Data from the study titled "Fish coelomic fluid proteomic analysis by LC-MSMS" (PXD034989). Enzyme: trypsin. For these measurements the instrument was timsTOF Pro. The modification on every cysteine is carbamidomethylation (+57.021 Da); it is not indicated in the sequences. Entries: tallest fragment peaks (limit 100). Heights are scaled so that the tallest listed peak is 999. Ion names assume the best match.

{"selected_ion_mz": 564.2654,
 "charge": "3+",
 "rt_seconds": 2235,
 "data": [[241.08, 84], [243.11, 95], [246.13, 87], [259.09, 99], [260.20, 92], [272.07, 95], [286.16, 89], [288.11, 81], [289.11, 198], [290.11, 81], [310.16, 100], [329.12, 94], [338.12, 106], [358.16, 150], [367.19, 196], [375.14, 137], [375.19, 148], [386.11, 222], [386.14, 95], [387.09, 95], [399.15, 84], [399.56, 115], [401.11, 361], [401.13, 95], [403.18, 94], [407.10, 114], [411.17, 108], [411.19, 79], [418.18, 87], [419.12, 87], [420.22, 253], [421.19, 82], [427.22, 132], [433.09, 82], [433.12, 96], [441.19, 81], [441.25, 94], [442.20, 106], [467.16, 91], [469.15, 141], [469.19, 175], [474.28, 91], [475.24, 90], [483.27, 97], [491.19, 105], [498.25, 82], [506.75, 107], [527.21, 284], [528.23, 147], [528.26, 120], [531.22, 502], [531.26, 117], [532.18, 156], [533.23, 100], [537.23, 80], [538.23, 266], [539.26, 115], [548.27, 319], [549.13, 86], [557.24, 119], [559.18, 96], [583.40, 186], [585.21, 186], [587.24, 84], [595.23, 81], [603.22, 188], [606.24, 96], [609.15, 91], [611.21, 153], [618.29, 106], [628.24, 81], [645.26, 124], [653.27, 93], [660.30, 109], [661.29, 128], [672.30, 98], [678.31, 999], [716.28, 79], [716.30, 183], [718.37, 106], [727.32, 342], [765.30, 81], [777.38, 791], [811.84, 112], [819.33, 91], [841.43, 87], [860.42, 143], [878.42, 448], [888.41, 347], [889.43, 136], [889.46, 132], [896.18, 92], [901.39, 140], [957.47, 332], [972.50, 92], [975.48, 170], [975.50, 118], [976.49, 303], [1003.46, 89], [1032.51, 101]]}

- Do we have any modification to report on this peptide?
  Modifications to report: none.

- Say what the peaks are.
  260.20 y2+ +IK
420.22 y3+ +C
678.31 y5+ +EE
777.38 y6+ +V
878.42 y7+ +T
975.48 y8+ +P
531.22 b4+
645.26 b5+ +N
716.30 b6+ +A
531.26 y4-H2O+
660.30 y5-H2O+
661.29 y5-NH3+
860.42 y7-H2O+
957.47 y8-H2O+
628.24 b5-NH3+
358.16 int. VEE
401.11 int. EEC-H2O
419.12 int. EEC
427.22 int. PTVE
532.18 int. ECQN

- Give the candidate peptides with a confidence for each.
  IECQNAPTVEECIK
ID confidence: secure

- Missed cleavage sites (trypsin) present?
  Missed cleavages: none.

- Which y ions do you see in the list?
  y2, y3, y5, y6, y7 and y8.